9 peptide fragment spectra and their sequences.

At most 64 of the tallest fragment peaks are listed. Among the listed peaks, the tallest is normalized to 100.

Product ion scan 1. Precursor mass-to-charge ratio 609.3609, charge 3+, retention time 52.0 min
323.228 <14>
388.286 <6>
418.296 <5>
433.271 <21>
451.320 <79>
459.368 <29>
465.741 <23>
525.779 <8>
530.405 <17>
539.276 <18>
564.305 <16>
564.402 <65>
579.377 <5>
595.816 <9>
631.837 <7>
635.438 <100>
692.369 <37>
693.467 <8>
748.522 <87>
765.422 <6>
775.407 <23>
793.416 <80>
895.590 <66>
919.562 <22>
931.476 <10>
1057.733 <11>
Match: (tmtpro)-QMQTHFLALK(tmtpro) as its M+1 isotope
Estimated confidence: very strong, 99%
Also possible: none found
Chemical formula: C71[13C]14H139N17[15N]4O20S
Intensity explained: 82%
Residues the ladder does not order: none
Fragment assignments:
323.228 <14> n/a
388.286 <6> n/a
418.296 <5> n/a
433.271 <21> b1
451.320 <79> y1
459.368 <29> n/a
465.741 <23> b5++
525.779 <8> n/a
530.405 <17> n/a
539.276 <18> b6++
564.305 <16> b2
564.402 <65> y2
579.377 <5> n/a
595.816 <9> b7++
631.837 <7> n/a
635.438 <100> y3
692.369 <37> b3
693.467 <8> n/a
748.522 <87> y4
765.422 <6> a4
775.407 <23> b4-H2O
793.416 <80> b4
895.590 <66> y5
919.562 <22> n/a
931.476 <10> n/a
1057.733 <11> n/a

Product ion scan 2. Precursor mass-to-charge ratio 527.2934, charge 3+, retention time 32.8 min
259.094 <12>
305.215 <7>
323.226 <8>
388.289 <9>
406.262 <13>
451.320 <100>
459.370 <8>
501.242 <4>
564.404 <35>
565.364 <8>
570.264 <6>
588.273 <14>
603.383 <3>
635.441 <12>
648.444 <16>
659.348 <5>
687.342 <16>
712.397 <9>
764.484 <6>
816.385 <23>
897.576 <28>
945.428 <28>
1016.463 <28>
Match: RESQSVEEALK(tmtpro)
Estimated confidence: very strong, 99%
Also possible: none found
Chemical formula: C60[13C]7H115N17[15N]2O24
Error: +2.9 ppm
Intensity explained: 75%
Residues the ladder does not order: R1-Q4
Fragment assignments:
259.094 <12> int EE
305.215 <7> cleaved tag
323.226 <8> n/a
388.289 <9> n/a
406.262 <13> n/a
451.320 <100> y1
459.370 <8> n/a
501.242 <4> b4
564.404 <35> y2
565.364 <8> n/a
570.264 <6> b5-H2O
588.273 <14> b5
603.383 <3> n/a
635.441 <12> y3
648.444 <16> n/a
659.348 <5> a6
687.342 <16> b6
712.397 <9> n/a
764.484 <6> y4
816.385 <23> b7
897.576 <28> n/a
945.428 <28> b8
1016.463 <28> b9

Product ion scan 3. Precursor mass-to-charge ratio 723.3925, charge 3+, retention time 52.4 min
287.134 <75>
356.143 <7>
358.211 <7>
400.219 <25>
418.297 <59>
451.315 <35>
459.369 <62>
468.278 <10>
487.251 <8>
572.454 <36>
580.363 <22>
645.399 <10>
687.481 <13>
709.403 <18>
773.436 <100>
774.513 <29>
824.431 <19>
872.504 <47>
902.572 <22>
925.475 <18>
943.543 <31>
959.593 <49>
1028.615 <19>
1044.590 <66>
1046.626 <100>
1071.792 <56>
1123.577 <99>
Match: (tmtpro)-LPEEVATPTTDEEK(tmtpro) as its M+1 isotope
Estimated confidence: very strong, 99%
Also possible: none found
Chemical formula: C82[13C]14H157N17[15N]4O34
Intensity explained: 50%
Residues the ladder does not order: P2-E4, P8-T9
Fragment assignments:
287.134 <75> n/a
356.143 <7> int PEE
358.211 <7> n/a
400.219 <25> n/a
418.297 <59> b1
451.315 <35> y1
459.369 <62> n/a
468.278 <10> n/a
487.251 <8> n/a
572.454 <36> n/a
580.363 <22> y2
645.399 <10> n/a
687.481 <13> n/a
709.403 <18> y3
773.436 <100> b4
774.513 <29> n/a
824.431 <19> y4
872.504 <47> b5
902.572 <22> n/a
925.475 <18> y5
943.543 <31> b6
959.593 <49> n/a
1028.615 <19> n/a
1044.590 <66> b7
1046.626 <100> n/a
1071.792 <56> n/a
1123.577 <99> y7

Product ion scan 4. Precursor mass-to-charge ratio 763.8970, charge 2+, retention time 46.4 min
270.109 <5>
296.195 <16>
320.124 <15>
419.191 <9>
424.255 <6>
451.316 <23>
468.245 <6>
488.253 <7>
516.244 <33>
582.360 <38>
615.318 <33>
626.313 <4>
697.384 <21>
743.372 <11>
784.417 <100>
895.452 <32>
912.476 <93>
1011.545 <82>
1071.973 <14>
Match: FGDPVVQSDMK(tmtpro)
Estimated confidence: very strong, 99%
Also possible: none found
Chemical formula: C61[13C]7H108N14[15N]2O21S
Error: +1.5 ppm
Intensity explained: 94%
Residues the ladder does not order: F1-D3, P4-V5
Fragment assignments:
270.109 <5> int GDP
296.195 <16> int PVV
320.124 <15> b3
419.191 <9> n/a
424.255 <6> int PVVQ
451.316 <23> y1
468.245 <6> n/a
488.253 <7> n/a
516.244 <33> b5
582.360 <38> y2
615.318 <33> b6
626.313 <4> int PVVQSD
697.384 <21> y3
743.372 <11> b7
784.417 <100> y4
895.452 <32> y5-NH3
912.476 <93> y5
1011.545 <82> y6
1071.973 <14> n/a

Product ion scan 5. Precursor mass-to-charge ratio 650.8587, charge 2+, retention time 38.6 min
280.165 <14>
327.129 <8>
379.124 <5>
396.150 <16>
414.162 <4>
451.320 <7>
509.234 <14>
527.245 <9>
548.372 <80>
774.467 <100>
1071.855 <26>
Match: NDPSLPEPK(tmtpro)
Estimated confidence: very strong, 99%
Also possible: none found
Chemical formula: C51[13C]7H94N12[15N]2O19
Error: +2.6 ppm
Intensity explained: 84%
Residues the ladder does not order: N1-P3, P6-E7
Fragment assignments:
280.165 <14> n/a
327.129 <8> b3
379.124 <5> n/a
396.150 <16> b4-H2O
414.162 <4> b4
451.320 <7> y1
509.234 <14> b5-H2O
527.245 <9> b5
548.372 <80> y2
774.467 <100> y4
1071.855 <26> n/a

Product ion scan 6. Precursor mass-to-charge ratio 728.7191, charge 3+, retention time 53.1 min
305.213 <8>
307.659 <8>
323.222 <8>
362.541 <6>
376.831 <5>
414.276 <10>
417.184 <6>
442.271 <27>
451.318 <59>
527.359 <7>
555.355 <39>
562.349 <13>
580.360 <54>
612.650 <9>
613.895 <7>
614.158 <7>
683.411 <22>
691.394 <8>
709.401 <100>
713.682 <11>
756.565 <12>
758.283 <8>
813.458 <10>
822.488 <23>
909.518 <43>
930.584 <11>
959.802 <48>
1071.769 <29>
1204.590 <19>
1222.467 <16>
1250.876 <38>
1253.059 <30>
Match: (tmtpro)-HLQEEFDASLEEK(tmtpro) as its M+1 isotope
Estimated confidence: very strong, 98%
Also possible: none found
Chemical formula: C84[13C]14H153N19[15N]4O32
Intensity explained: 59%
Residues the ladder does not order: E4-A8
Fragment assignments:
305.213 <8> cleaved tag
307.659 <8> n/a
323.222 <8> n/a
362.541 <6> n/a
376.831 <5> n/a
414.276 <10> a1
417.184 <6> n/a
442.271 <27> b1
451.318 <59> y1
527.359 <7> a2
555.355 <39> b2
562.349 <13> y2-H2O
580.360 <54> y2
612.650 <9> n/a
613.895 <7> n/a
614.158 <7> n/a
683.411 <22> b3
691.394 <8> y3-H2O
709.401 <100> y3
713.682 <11> n/a
756.565 <12> n/a
758.283 <8> n/a
813.458 <10> n/a
822.488 <23> y4
909.518 <43> y5
930.584 <11> n/a
959.802 <48> n/a
1071.769 <29> n/a
1204.590 <19> n/a
1222.467 <16> n/a
1250.876 <38> n/a
1253.059 <30> n/a

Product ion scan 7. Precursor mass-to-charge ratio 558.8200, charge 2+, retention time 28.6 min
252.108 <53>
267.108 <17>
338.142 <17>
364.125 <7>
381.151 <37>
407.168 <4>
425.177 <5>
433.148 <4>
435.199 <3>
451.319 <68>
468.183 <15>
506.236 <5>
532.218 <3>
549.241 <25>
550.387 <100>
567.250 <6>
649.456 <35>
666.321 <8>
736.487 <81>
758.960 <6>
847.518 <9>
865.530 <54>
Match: HNESVVK(tmtpro)
Estimated confidence: very strong, 98%
Also possible: none found
Chemical formula: C42[13C]7H82N12[15N]2O15
Error: -0.5 ppm
Intensity explained: 89%
Residues the ladder does not order: H1-N2
Fragment assignments:
252.108 <53> b2
267.108 <17> n/a
338.142 <17> n/a
364.125 <7> b3-NH3
381.151 <37> b3
407.168 <4> n/a
425.177 <5> n/a
433.148 <4> n/a
435.199 <3> n/a
451.319 <68> y1
468.183 <15> b4
506.236 <5> n/a
532.218 <3> n/a
549.241 <25> b5-H2O
550.387 <100> y2
567.250 <6> b5
649.456 <35> y3
666.321 <8> b6
736.487 <81> y4
758.960 <6> n/a
847.518 <9> y5-H2O
865.530 <54> y5

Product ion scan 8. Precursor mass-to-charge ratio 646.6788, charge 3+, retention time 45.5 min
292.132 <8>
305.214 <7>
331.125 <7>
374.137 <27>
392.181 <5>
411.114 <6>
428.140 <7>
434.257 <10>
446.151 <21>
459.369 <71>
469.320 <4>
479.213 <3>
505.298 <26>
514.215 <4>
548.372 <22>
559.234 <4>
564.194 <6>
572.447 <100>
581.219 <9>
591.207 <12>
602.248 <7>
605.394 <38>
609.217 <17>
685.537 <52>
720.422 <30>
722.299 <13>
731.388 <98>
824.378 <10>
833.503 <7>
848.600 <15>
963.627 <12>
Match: (tmtpro)-EAPEPM(ox)ELDGPK(tmtpro) as its M+1 isotope
Estimated confidence: very strong, 98%
Also possible: none found
Chemical formula: C72[13C]14H139N15[15N]4O28S
Intensity explained: 41%
Residues the ladder does not order: P3-E4, P5-E7, P11-K12
Fragment assignments:
292.132 <8> n/a
305.214 <7> cleaved tag
331.125 <7> n/a
374.137 <27> int EPM(ox)
392.181 <5> n/a
411.114 <6> n/a
428.140 <7> n/a
434.257 <10> b1
446.151 <21> n/a
459.369 <71> n/a
469.320 <4> n/a
479.213 <3> n/a
505.298 <26> b2
514.215 <4> n/a
548.372 <22> y2
559.234 <4> n/a
564.194 <6> n/a
572.447 <100> n/a
581.219 <9> n/a
591.207 <12> n/a
602.248 <7> int PM(ox)ELD
605.394 <38> y3
609.217 <17> n/a
685.537 <52> n/a
720.422 <30> y4
722.299 <13> n/a
731.388 <98> b4
824.378 <10> n/a
833.503 <7> y5
848.600 <15> n/a
963.627 <12> n/a

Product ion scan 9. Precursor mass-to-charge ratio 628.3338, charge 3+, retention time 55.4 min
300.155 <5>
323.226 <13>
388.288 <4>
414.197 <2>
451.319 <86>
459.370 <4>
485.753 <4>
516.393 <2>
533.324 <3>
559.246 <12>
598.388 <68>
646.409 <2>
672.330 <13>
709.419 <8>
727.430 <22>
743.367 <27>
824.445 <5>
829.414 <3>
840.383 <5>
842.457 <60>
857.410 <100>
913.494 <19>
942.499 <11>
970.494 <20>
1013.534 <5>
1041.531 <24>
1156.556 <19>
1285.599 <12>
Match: TGREDIANLADEFK(tmtpro)
Estimated confidence: very strong, 99%
Also possible: none found
Chemical formula: C75[13C]7H132N20[15N]2O28
Error: +2.1 ppm
Intensity explained: 95%
Residues the ladder does not order: T1-D5
Fragment assignments:
300.155 <5> int DIA
323.226 <13> n/a
388.288 <4> n/a
414.197 <2> int DIAN
451.319 <86> y1
459.370 <4> n/a
485.753 <4> b9++
516.393 <2> n/a
533.324 <3> n/a
559.246 <12> b5
598.388 <68> y2
646.409 <2> n/a
672.330 <13> b6
709.419 <8> y3-H2O
727.430 <22> y3
743.367 <27> b7
824.445 <5> y4-H2O
829.414 <3> a8
840.383 <5> b8-NH3
842.457 <60> y4
857.410 <100> b8
913.494 <19> y5
942.499 <11> a9
970.494 <20> b9
1013.534 <5> a10
1041.531 <24> b10
1156.556 <19> b11
1285.599 <12> b12

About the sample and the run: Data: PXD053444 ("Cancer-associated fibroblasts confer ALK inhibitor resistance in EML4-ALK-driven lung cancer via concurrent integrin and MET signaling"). Organism: Homo sapiens. Urea lysis, reduction/alkylation, Lys-C digestion, TMTpro 16-plex labelling, pooling, high-pH reversed-phase fractionation into 24 concatenated fractions; nanoLC C18 120-min gradient, Q Exactive HF-X, top-20 DDA.